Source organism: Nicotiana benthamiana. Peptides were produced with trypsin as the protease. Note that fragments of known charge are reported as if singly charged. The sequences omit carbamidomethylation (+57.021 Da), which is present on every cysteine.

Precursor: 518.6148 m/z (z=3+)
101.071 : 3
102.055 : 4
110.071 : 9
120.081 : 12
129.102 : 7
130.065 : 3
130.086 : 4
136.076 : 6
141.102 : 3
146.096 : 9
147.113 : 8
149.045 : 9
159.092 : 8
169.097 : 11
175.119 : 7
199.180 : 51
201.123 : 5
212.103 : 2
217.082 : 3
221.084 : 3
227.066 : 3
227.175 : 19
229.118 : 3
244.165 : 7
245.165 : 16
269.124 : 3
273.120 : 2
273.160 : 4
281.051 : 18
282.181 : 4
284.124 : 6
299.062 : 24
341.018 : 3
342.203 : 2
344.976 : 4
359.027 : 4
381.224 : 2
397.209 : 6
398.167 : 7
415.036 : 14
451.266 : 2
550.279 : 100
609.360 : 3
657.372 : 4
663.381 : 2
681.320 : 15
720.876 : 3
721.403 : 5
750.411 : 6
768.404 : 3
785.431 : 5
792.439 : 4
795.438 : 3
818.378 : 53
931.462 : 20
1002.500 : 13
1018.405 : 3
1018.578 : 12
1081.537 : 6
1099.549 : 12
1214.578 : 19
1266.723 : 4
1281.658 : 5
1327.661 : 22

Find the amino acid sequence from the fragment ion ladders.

Precursor m/z = 518.6148, charge = 3+, neutral mass = 1552.823 Da.

Start at 19.018 (water plus a proton) and follow the y series from the C-terminus:
y1 175.119: +156.101 = R
y? 681.320: +506.201 = a gap, not read here
y? 818.378: +137.058 = H
y? 931.462: +113.084 = L/I
y? 1002.500: +71.038 = A
y? 1099.549: +97.049 = P
y? 1214.578: +115.029 = D
y? 1327.661: +113.083 = L/I
Gap from the last y ion to MH+: 226.17 = tentatively L/I + L/I

That gives {226.17}LDPALH{506.201}R; these steps do not settle the rest. Read L as L or I.

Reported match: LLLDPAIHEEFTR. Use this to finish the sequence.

226.17 = LL (calculated 226.168)
506.201 = EEFT (calculated 506.201)
The whole peptide comes to 1552.825 Da, against 1552.823 measured.

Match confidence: confident, 99%
Explained peaks:
102.06: Imm-E
110.07: Imm-H
120.08: Imm-F
141.10: internal PA-CO
169.10: internal PA
175.12: y1
199.18: a2
201.12: internal LD-CO
227.18: b2
229.12: internal LD
282.18: internal PAI
284.12: internal DPA
342.20: internal LLD
397.21: internal LDPA
550.28: y9²⁺
681.32: y5
720.88: y12²⁺
818.38: y6
931.46: y7
1002.50: y8
1081.54: y9-H2O
1099.55: y9
1214.58: y10
1327.66: y11